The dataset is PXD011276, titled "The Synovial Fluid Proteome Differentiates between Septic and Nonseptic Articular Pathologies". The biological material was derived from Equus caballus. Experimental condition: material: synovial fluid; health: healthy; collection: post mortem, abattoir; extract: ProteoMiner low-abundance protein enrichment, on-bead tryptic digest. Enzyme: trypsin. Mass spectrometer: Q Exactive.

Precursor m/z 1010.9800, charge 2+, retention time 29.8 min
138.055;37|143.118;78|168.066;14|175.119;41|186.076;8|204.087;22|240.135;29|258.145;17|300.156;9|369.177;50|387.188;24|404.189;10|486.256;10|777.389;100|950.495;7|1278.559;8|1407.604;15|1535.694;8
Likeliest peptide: [+57.0215]-ISEVKEEQEDPYLNDR
Estimated probability: 0.70
Peak identities:
175.119  y1+
404.189  y3+
777.389  y6+
1278.559  y10+
1407.604  y11+
1535.694  y12+
258.145  b2+
387.188  b3+
486.256  b4+
240.135  b2-H2O+
369.177  b3-H2O+
143.118  a1+